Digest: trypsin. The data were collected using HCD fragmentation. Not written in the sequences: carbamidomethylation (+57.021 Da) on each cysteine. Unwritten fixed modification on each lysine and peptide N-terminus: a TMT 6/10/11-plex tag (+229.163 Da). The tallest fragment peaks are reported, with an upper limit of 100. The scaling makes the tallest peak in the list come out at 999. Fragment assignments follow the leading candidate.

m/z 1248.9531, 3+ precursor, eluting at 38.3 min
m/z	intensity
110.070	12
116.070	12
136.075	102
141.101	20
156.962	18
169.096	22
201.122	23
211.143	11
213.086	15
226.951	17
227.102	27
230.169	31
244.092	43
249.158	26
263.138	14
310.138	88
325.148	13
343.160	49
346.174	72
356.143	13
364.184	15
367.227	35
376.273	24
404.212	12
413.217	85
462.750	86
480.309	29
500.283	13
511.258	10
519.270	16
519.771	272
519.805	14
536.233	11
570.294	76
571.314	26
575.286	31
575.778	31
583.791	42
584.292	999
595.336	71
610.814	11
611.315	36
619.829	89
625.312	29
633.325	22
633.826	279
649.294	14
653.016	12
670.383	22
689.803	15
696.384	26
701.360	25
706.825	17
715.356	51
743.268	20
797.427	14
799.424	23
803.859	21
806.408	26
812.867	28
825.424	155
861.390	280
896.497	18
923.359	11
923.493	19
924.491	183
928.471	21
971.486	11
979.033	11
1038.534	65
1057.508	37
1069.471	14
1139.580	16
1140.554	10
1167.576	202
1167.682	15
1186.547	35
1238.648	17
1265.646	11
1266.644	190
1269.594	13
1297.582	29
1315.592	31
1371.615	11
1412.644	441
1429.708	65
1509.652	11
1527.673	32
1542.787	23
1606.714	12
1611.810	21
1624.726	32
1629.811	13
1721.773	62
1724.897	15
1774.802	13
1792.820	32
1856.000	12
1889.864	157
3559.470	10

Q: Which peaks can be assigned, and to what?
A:
116.070  y1 +P
500.283  y4 +RVE
571.314  y5 +A
670.383  y6 +V
799.424  y7 +E
928.471  y8 +E
1057.508  y9 +E
1186.547  y10 +E
1315.592  y11 +E
1412.644  y12 +P
706.825  y12(2+)
1527.673  y13 +D
1624.726  y14 +P
812.867  y14(2+)
1721.773  y15 +P
861.390  y15(2+)
1792.820  y16 +A
1889.864  y17 +P
367.227  b1 +H
480.309  b2 +L
595.336  b3 +D
696.384  b4 +T
825.424  b5 +E
413.217  b5(2+)
924.491  b6 +V
462.750  b6(2+)
1038.534  b7 +N
519.771  b7(2+)
1167.576  b8 +E
584.292  b8(2+)
1266.644  b9 +V
633.826  b9(2+)
1429.708  b10 +Y
715.356  b10(2+)
1542.787  b11 +I
1629.811  b12 +S
1856.000  b14 +LL
227.102  y2-H2O
1297.582  y11-H2O
649.294  y11-H2O(2+)
1509.652  y13-H2O
1606.714  y14-H2O
803.859  y14-H2O(2+)
1774.802  y16-H2O
404.212  b5-H2O(2+)
511.258  b7-NH3(2+)
575.286  b8-H2O(2+)
575.778  b8-NH3(2+)
625.312  b9-NH3(2+)
1611.810  b12-H2O
806.408  b12-H2O(2+)
1724.897  b13-H2O
797.427  a5
896.497  a6
1139.580  a8
1238.648  a9
141.101  internal PA-CO
169.096  internal PA
201.122  internal IS
211.143  internal LP
213.086  internal PD
244.092  internal NE
263.138  internal VY
310.138  internal PPD
325.148  internal EVN-H2O
343.160  internal EVN
346.174  internal YIS-H2O
356.143  internal PEE
364.184  internal YIS
536.233  internal PPDPE
743.268  internal PEEEEE
110.070  imm(H)
136.075  imm(Y)
230.169  whole tag

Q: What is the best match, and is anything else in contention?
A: HLDTEVNEVYISLLPAPPDPEEEEEVARVEP
Match confidence: 0.99

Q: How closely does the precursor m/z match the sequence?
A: m/z calculated: 1248.9613. Resulting error: -6.6 ppm.

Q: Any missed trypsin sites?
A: Total missed: 1 (after R28).

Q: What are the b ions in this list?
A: b1, b2, b3, b4, b5, b6, b7, b8, b9, b10, b11, b12 and b14.

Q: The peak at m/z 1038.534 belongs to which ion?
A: You are looking at b7 at m/z 1038.534, which corresponds to the first 7 residues (HLDTEVN), charge 1+.